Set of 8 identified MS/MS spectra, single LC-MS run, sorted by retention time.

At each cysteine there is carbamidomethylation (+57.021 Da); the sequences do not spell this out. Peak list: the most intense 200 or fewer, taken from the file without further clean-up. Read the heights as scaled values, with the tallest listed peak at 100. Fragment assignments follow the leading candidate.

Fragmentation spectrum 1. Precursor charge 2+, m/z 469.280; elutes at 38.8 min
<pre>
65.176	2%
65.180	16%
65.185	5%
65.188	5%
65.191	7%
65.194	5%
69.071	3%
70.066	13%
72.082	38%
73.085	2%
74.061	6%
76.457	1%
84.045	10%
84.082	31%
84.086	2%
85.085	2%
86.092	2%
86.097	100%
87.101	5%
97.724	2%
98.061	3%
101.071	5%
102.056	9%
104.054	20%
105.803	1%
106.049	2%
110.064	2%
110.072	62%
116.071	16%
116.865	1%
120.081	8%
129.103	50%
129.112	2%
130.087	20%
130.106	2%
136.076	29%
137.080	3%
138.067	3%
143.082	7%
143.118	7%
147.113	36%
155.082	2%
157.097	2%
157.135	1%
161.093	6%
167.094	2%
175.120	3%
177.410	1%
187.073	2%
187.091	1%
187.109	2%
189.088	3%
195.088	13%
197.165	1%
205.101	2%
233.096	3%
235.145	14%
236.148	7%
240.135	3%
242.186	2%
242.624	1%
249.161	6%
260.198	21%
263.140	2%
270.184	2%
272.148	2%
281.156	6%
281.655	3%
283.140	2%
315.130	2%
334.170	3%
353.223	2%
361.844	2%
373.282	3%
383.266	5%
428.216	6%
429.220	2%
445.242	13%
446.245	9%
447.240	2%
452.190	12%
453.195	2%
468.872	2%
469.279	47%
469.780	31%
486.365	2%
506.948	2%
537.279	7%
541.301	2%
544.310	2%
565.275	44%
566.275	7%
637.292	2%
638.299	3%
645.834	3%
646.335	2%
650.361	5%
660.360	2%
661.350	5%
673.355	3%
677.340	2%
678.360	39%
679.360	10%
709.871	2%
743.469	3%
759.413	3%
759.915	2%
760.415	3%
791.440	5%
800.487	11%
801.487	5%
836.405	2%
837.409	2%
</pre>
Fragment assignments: 84.045 imm(E-H2O), 84.082 imm(K-NH3), 85.085 imm(K-NH3) isotope, 86.097 imm(L/I), 87.101 imm(L/I) isotope, 102.056 imm(E), 110.072 imm(H), 129.103 y1-H2O, 130.087 y1-NH3, 130.106 y1-H2O isotope, 147.113 y1, 167.094 a2, 187.073 int. GE, 195.088 b2, 242.186 y2-H2O, 260.198 y2, 283.140 b6^2, 315.130 int. GAGE, 373.282 y3, 452.190 b5, 453.195 b5 isotope, 469.279 parent^2, 469.780 parent^2 isotope, 486.365 y4, 537.279 a6, 565.275 b6, 566.275 b6 isotope, 650.361 a7, 678.360 b7, 679.360 b7 isotope, 743.469 y7, 791.440 b8, 800.487 y8, 801.487 y8 isotope
Proposed sequence: HGAGEIIIK 99%
Intensity explained: 62%; Cleavages seen: 6 of 8; Precursor neutral mass: 936.545 Da

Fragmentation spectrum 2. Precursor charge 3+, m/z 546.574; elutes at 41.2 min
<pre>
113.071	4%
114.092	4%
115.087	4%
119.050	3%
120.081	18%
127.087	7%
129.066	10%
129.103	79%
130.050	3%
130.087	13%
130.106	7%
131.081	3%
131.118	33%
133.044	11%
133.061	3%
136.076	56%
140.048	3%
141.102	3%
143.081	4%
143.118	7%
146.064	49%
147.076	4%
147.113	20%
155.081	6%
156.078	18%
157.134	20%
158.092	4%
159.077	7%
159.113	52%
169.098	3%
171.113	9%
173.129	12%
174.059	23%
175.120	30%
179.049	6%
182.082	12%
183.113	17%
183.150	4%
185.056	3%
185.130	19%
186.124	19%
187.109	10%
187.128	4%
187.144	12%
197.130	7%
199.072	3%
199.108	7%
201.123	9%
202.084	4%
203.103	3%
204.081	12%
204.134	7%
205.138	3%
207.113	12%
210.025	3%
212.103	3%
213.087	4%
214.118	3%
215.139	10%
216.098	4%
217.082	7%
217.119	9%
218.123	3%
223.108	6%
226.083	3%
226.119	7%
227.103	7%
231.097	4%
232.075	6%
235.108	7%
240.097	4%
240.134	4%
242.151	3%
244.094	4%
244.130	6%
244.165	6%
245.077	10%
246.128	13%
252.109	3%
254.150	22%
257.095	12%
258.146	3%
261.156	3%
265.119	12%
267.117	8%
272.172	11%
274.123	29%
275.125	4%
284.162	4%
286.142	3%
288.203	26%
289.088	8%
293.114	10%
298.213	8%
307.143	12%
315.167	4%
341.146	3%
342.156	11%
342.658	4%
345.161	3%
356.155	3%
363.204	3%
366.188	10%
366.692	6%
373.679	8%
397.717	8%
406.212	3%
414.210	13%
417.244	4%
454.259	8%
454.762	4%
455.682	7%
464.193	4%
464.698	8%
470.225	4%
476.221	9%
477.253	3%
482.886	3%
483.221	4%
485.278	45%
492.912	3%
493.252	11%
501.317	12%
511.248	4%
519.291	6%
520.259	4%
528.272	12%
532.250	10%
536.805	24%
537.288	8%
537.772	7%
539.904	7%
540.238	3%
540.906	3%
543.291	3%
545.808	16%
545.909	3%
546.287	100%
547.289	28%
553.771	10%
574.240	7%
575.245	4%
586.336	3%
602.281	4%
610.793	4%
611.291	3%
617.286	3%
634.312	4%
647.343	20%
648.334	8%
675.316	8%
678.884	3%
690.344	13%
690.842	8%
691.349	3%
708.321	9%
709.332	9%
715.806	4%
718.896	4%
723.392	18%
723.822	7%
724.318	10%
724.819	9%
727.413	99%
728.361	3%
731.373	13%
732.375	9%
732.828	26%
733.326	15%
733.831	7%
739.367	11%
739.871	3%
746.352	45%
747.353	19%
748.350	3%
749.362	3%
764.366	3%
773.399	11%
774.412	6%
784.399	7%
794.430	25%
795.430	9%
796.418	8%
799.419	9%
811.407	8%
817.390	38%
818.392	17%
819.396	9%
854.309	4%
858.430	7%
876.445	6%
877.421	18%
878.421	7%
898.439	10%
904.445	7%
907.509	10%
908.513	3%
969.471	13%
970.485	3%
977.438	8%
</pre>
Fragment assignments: 146.064 a1, 158.092 y1-NH3, 174.059 b1, 175.120 y1, 288.203 y2, 289.088 b2, 315.167 y5-H2O^2, 417.244 y3, 553.771 y9^2, 602.281 y10-NH3^2, 610.793 y10^2, 611.291 y10^2 isotope, 647.343 y5, 675.316 y11^2, 723.822 y12-H2O^2, 724.318 y12-NH3^2, 724.819 y12-NH3^2 isotope, 732.828 y12^2, 733.326 y12^2 isotope, 733.831 y12^2 2nd isotope, 784.399 y6, 854.309 b7, 898.439 y7, 969.471 y8
Proposed sequence: (ac)-MDENHANHTEELR 99%
Intensity explained: 14%; Cleavages seen: 11 of 12; Precursor neutral mass: 1636.700 Da

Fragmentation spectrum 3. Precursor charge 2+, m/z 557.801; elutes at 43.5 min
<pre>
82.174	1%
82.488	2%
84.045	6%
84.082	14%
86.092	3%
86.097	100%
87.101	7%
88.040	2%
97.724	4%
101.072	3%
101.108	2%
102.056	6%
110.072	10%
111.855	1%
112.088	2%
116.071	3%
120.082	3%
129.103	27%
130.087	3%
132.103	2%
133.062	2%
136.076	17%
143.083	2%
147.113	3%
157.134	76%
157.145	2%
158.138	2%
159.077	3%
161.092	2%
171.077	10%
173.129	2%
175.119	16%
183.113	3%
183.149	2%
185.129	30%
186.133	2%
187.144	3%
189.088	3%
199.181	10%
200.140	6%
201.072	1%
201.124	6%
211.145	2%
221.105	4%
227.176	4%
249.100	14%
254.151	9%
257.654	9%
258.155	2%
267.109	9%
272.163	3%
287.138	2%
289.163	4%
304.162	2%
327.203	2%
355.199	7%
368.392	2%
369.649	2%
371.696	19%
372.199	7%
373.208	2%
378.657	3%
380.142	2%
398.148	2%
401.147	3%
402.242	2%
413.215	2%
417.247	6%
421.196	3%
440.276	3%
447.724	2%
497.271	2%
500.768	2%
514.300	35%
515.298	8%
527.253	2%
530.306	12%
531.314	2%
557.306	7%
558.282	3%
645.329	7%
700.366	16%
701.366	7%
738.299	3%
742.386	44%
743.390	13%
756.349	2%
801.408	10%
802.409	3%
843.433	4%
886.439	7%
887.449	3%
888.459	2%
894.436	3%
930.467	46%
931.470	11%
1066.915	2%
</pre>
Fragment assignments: 84.045 imm(Q-NH3), 86.097 imm(L/I), 87.101 imm(L/I) isotope, 88.040 imm(D), 101.072 imm(Q), 112.088 imm(R-NH3), 157.134 a2, 158.138 a2 isotope, 161.092 int. ST-CO, 171.077 int. ST-H2O, 173.129 int. IS-CO, 175.119 y1, 183.113 int. IS-H2O, 185.129 b2, 186.133 b2 isotope, 189.088 int. ST, 201.124 int. IS, 254.151 b3-H2O, 272.163 b3, 289.163 y2, 355.199 b4-H2O, 371.696 y6^2, 372.199 y6^2 isotope, 373.208 b4, 402.242 y3, 413.215 y7-H2O^2, 530.306 y4, 531.314 y4 isotope, 645.329 y5, 742.386 y6, 743.390 y6 isotope, 843.433 y7, 930.467 y8, 931.470 y8 isotope
Proposed sequence: AISTPDQINR 99%
Intensity explained: 59%; Cleavages seen: 8 of 9; Precursor neutral mass: 1113.587 Da

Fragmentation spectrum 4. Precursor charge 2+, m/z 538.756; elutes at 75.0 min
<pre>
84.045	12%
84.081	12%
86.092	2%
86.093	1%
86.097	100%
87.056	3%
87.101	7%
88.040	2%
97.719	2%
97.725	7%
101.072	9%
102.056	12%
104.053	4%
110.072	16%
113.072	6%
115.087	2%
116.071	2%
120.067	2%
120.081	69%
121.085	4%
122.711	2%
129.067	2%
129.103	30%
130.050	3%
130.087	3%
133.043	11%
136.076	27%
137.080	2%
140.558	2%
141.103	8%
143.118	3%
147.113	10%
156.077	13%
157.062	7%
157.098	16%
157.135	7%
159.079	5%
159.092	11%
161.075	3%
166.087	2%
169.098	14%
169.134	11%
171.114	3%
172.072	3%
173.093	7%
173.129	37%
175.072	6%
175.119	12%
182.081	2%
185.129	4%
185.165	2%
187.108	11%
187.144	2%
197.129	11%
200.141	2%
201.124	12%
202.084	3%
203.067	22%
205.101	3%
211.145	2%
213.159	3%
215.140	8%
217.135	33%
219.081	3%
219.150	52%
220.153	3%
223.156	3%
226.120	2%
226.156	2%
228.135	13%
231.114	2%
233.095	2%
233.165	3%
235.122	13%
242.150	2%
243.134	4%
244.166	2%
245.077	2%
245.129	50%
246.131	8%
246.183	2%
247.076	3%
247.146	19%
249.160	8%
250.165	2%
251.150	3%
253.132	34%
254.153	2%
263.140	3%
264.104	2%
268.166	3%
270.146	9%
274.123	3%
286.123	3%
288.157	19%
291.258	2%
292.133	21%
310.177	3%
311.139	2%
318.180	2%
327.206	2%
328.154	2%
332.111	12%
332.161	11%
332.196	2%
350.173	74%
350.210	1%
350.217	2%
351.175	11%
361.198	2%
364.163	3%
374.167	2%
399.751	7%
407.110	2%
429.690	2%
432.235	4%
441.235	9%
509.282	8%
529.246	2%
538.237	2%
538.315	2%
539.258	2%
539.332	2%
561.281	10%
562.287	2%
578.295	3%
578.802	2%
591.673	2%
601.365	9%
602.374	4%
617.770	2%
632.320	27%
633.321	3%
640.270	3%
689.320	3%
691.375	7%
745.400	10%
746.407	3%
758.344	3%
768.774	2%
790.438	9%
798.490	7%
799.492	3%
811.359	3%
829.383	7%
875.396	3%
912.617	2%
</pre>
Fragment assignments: 84.045 imm(E-H2O), 86.097 imm(L/I), 87.101 imm(L/I) isotope, 88.040 imm(D), 102.056 imm(E), 159.092 imm(W), 175.072 a2, 175.119 y1, 203.067 b2, 332.111 b3, 361.198 y2, 432.235 y3, 561.281 y4, 562.287 y4 isotope, 632.320 y5, 633.321 y5 isotope, 745.400 y6, 746.407 y6 isotope
Proposed sequence: SDELAEAWR 99%
Intensity explained: 20%; Cleavages seen: 7 of 8; Precursor neutral mass: 1075.497 Da

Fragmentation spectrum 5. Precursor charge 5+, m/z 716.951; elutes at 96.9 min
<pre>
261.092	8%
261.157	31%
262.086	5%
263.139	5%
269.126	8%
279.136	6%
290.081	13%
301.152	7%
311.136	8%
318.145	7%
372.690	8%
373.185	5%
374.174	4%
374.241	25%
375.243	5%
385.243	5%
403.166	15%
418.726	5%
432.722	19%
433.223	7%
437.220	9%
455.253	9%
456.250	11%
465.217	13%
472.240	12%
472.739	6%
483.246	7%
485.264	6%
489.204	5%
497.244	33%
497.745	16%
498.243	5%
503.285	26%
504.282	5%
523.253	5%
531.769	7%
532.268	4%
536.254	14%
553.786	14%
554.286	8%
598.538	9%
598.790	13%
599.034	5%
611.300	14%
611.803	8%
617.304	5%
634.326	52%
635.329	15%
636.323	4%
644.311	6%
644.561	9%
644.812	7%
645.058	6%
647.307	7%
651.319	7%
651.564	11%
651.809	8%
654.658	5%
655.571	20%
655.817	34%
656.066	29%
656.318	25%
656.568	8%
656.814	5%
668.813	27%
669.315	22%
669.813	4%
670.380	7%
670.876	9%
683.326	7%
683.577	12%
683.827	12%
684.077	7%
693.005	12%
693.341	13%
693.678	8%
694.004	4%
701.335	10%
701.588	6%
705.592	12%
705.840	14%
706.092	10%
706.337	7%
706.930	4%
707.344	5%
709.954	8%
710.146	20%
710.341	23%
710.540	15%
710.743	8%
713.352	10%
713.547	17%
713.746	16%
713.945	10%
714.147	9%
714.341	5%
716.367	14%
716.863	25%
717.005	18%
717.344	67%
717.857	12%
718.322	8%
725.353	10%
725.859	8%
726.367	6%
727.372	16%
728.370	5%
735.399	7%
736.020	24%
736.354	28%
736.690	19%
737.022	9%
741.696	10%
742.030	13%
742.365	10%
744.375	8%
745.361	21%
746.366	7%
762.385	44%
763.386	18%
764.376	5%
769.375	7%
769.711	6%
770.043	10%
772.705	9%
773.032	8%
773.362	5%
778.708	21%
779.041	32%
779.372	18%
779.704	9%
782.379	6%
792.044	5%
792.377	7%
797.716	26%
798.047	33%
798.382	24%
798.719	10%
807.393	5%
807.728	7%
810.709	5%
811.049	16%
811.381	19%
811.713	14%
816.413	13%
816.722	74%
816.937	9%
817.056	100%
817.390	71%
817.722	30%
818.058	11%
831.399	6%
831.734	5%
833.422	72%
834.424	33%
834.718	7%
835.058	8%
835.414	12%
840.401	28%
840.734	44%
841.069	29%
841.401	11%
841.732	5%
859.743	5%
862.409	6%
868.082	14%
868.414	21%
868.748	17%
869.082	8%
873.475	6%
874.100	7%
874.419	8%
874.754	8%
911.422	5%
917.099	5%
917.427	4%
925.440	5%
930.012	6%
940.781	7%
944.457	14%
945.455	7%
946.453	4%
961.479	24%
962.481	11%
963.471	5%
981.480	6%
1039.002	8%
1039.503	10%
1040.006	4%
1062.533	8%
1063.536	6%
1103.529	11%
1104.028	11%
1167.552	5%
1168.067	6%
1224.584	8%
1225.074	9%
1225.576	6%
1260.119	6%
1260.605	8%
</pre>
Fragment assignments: 261.092 int. ME, 261.157 y2, 301.152 int. ATQ, 372.690 y6-H2O^2, 373.185 y6-NH3^2, 374.174 int. MEL, 374.241 y3, 375.243 y3 isotope, 432.722 b7^2, 433.223 b7^2 isotope, 472.240 y8-H2O^2, 472.739 y8-H2O^2 isotope, 497.244 b8^2, 497.745 b8^2 isotope, 498.243 b8^2 2nd isotope, 503.285 y4, 523.253 y9-NH3^2, 531.769 y9^2, 532.268 y9^2 isotope, 553.786 b9^2, 554.286 b9^2 isotope, 611.300 b10^2, 611.803 b10^2 isotope, 617.304 y5-NH3, 634.326 y5, 635.329 y5 isotope, 654.658 b16^3, 668.813 b11^2, 669.315 b11^2 isotope, 669.813 b11^2 2nd isotope, 693.005 b17^3, 693.341 b17^3 isotope, 693.678 b17^3 2nd isotope, 713.352 parent-H2O^5, 713.547 parent-NH3^5, 713.746 parent-NH3^5 isotope, 713.945 parent-NH3^5 2nd isotope, 714.147 parent-NH3^5 3rd isotope, 725.353 b12^2, 725.859 b12^2 isotope, 726.367 b12^2 2nd isotope, 727.372 b6, 728.370 b6 isotope, 736.020 b18^3, 736.354 b18^3 isotope, 736.690 b18^3 2nd isotope, 737.022 b18^3 3rd isotope, 744.375 y6-H2O, 745.361 y6-NH3, 746.366 y6-NH3 isotope, 762.385 y6, 763.386 y6 isotope, 778.708 b19^3, 779.041 b19^3 isotope, 779.372 b19^3 2nd isotope, 779.704 b19^3 3rd isotope, 782.379 b13^2, 797.716 b20^3, 798.047 b20^3 isotope, 798.382 b20^3 2nd isotope, 798.719 b20^3 3rd isotope, 816.722 b21^3, 817.056 b21^3 isotope, 817.390 b21^3 2nd isotope, 817.722 b21^3 3rd isotope, 833.422 y7, 834.424 y7 isotope, 840.401 b22^3, 840.734 b22^3 isotope, 841.069 b22^3 2nd isotope, 841.401 b22^3 3rd isotope, 944.457 y8-NH3, 945.455 y8-NH3 isotope, 946.453 y8-NH3 2nd isotope, 961.479 y8, 962.481 y8 isotope, 1039.002 b17^2, 1039.503 b17^2 isotope, 1040.006 b17^2 2nd isotope, 1062.533 y9, 1063.536 y9 isotope, 1103.529 b18^2, 1104.028 b18^2 isotope, 1167.552 b19^2, 1224.584 b21^2
Proposed sequence: ARQELEHELDDLNERLDEQGGATQAQMELNK 99%
Intensity explained: 57%; Cleavages seen: 22 of 30; Precursor neutral mass: 3579.719 Da

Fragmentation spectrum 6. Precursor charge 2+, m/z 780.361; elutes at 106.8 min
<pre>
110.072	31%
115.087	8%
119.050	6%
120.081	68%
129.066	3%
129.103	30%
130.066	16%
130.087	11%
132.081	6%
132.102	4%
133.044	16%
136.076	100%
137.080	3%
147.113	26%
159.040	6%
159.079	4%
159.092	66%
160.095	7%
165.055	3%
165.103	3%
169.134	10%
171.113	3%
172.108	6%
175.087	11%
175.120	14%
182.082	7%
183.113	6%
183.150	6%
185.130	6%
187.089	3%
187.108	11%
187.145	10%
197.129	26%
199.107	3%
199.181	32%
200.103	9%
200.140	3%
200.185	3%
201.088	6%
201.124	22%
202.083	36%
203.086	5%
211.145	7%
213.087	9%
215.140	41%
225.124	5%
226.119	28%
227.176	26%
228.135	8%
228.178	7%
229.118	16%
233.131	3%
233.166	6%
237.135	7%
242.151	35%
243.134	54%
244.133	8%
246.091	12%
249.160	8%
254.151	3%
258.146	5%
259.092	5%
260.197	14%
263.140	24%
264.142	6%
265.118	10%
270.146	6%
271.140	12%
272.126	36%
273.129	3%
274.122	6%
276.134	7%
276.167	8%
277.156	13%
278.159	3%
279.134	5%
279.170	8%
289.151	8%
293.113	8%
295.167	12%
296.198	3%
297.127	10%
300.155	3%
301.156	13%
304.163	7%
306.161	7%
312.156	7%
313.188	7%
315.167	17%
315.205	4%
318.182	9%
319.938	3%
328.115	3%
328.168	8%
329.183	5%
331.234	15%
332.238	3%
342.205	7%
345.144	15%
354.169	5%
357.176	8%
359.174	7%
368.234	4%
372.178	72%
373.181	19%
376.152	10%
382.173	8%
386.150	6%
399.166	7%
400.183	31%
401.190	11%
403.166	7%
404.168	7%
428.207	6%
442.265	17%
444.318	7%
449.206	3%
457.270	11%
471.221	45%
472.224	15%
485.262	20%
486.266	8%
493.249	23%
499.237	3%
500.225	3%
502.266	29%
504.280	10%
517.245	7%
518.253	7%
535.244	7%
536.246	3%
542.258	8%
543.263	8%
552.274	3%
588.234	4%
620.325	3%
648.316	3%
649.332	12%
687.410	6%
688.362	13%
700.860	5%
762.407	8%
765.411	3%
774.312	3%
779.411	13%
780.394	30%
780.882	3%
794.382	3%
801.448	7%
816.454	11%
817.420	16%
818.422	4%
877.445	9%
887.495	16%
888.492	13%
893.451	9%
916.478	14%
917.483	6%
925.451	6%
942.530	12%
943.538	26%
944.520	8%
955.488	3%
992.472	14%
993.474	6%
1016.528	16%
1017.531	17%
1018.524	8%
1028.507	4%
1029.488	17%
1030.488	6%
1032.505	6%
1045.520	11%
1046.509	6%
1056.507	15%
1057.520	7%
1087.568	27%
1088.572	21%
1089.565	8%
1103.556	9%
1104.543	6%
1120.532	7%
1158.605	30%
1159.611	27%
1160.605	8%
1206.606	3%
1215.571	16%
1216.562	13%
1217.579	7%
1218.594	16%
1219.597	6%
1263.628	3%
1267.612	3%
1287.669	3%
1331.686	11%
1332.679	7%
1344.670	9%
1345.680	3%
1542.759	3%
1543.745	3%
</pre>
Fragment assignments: 120.081 imm(F), 136.076 imm(Y), 137.080 imm(Y) isotope, 175.120 y1, 265.118 a2, 276.167 y2, 293.113 b2, 502.266 y4, 649.332 y5, 762.407 y6, 877.445 y7, 992.472 y8, 993.474 y8 isotope, 1120.532 y9, 1267.612 y10
Proposed sequence: EYFQDDLFPETR 99%
Intensity explained: 13%; Cleavages seen: 9 of 11; Precursor neutral mass: 1558.707 Da

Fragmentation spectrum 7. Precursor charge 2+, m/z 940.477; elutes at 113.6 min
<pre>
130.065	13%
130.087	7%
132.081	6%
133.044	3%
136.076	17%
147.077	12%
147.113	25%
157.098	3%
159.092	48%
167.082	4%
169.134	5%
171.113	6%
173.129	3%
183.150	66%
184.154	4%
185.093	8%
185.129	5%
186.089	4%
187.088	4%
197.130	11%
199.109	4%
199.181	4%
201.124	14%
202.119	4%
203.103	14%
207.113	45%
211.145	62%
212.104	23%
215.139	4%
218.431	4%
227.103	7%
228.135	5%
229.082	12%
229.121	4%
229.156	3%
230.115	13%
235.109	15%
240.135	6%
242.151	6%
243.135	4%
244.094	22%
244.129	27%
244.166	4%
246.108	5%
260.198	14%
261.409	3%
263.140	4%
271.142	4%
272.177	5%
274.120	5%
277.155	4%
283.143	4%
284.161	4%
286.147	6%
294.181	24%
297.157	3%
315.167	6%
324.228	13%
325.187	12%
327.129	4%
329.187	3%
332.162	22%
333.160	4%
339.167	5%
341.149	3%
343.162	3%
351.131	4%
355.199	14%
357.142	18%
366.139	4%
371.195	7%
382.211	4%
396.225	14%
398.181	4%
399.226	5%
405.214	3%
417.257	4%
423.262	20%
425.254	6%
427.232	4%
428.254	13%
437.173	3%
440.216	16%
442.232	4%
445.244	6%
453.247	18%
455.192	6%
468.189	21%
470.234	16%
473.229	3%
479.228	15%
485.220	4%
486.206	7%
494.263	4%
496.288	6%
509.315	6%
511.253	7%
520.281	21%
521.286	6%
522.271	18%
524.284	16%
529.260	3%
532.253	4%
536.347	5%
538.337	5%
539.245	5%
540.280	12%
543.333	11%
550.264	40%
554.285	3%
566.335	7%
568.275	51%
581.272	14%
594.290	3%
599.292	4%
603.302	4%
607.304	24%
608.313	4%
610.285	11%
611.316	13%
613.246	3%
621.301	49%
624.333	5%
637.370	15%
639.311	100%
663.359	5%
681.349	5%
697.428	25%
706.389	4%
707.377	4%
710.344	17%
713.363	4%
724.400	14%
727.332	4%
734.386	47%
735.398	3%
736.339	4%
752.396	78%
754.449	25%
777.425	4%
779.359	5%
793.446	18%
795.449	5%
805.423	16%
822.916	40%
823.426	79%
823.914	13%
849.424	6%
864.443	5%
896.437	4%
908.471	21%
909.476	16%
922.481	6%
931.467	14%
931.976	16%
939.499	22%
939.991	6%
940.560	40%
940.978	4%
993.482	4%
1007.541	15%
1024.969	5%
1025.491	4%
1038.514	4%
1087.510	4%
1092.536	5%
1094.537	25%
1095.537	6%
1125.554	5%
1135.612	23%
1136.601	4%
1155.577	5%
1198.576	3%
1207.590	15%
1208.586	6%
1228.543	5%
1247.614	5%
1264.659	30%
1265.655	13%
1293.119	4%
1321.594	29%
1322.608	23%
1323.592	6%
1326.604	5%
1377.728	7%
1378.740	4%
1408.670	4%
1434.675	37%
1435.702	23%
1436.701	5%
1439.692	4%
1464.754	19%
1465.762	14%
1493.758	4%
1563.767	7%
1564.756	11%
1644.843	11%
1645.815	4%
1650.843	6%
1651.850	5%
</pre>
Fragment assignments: 130.087 y1-NH3, 136.076 imm(Y), 147.113 y1, 159.092 imm(W), 202.119 a2, 212.104 b2-H2O, 230.115 b2, 260.198 y2, 398.181 b3-H2O, 423.262 y3, 485.220 b4-H2O, 486.206 b4-NH3, 536.347 y4, 599.292 b5-NH3, 727.332 b6-H2O, 793.446 y7, 908.471 y8, 909.476 y8 isotope, 931.467 parent-H2O^2, 931.976 parent-H2O^2 isotope, 1007.541 y9, 1087.510 b9, 1135.612 y10, 1247.614 y11-NH3, 1264.659 y11, 1265.655 y11 isotope, 1326.604 b12-H2O, 1377.728 y12, 1378.740 y12 isotope, 1439.692 b13-H2O, 1464.754 y13, 1465.762 y13 isotope, 1650.843 y14, 1651.850 y14 isotope
Proposed sequence: QTWSLEQVDGEAIYLK 90%
Intensity explained: 18%; Cleavages seen: 12 of 15; Precursor neutral mass: 1878.939 Da

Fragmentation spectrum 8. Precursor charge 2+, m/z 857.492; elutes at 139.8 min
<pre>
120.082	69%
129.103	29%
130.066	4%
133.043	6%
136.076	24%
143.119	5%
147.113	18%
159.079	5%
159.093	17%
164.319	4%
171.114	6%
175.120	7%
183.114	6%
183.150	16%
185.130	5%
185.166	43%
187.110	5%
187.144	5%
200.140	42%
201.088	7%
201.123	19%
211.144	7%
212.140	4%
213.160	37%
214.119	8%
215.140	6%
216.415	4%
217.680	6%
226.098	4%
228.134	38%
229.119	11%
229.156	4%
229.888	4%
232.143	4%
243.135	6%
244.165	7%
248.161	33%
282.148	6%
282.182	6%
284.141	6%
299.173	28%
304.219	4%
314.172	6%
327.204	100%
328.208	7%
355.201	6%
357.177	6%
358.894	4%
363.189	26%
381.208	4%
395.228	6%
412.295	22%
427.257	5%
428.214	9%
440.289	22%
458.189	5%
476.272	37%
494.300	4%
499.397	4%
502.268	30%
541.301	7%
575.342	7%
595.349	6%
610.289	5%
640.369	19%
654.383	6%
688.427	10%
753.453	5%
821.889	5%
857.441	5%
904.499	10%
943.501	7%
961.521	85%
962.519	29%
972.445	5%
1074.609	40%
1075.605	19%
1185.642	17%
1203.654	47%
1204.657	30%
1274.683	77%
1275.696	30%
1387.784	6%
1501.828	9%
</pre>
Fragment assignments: 129.103 y1-H2O, 143.119 int. LG-CO, 147.113 y1, 171.114 int. LG, 185.130 int. LA, 185.166 a2, 200.140 int. NL-CO, 201.088 int. AE, 201.123 int. LD-CO, 213.160 b2, 214.119 int. VN, 215.140 int. EL-CO, 228.134 int. NL, 229.119 int. LD, 243.135 int. EL, 248.161 y2, 299.173 int. NLA, 314.172 int. LAE, 327.204 b3, 328.208 b3 isotope, 363.189 y3, 412.295 a4, 427.257 int. LAEL, 428.214 int. NLAE, 440.289 b4, 476.272 y4, 494.300 b5-NH3, 575.342 y5, 640.369 b6, 688.427 y6, 753.453 b7, 904.499 y8, 943.501 y9-H2O, 961.521 y9, 962.519 y9 isotope, 1074.609 y10, 1075.605 y10 isotope, 1185.642 y11-H2O, 1203.654 y11, 1204.657 y11 isotope, 1274.683 y12, 1275.696 y12 isotope, 1387.784 y13, 1501.828 y14
Proposed sequence: LVNLAELGSELVLDTK 99%
Intensity explained: 75%; Cleavages seen: 13 of 15; Precursor neutral mass: 1712.969 Da

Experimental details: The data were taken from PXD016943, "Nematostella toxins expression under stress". Species of origin: Nematostella vectensis. The sample: material: whole polyps (3 females pooled); strain: North Carolina population; treatment: control (20 °C, normal conditions). Proteins were cut into peptides with trypsin. Acquired on Q Exactive with HCD.